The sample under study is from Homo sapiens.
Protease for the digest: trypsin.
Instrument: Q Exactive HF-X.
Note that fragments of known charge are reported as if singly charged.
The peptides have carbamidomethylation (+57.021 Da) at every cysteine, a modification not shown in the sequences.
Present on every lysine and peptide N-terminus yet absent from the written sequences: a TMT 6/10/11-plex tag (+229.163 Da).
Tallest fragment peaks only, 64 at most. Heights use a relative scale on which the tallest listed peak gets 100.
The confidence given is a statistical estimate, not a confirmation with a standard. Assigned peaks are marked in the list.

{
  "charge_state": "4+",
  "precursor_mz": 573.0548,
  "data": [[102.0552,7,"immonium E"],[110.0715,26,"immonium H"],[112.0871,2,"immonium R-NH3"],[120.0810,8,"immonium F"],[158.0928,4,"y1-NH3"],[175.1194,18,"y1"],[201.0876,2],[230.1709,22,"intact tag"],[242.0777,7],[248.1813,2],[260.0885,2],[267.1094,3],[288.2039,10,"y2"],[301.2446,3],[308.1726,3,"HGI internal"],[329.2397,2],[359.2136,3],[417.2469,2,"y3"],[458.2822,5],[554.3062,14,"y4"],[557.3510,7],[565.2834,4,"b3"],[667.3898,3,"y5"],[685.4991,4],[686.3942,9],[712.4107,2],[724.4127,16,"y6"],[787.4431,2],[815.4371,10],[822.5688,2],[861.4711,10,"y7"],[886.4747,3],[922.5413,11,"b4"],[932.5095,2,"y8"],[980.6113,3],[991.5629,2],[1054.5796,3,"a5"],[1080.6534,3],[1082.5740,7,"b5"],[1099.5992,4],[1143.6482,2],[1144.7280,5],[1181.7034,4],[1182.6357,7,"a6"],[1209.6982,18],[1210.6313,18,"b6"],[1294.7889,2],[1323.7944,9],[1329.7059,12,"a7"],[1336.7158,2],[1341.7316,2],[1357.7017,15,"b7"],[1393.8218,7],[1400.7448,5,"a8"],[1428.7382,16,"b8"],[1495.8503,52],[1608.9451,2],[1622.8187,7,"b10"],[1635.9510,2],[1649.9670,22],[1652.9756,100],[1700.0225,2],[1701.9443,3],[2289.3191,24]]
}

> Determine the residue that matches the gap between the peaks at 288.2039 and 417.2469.
The gap comes to 129.0430. The residue that fits is glutamate (E), residue mass 129.0426.

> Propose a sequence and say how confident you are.
1. YGDKCQFAHGIHELR, probability 0.99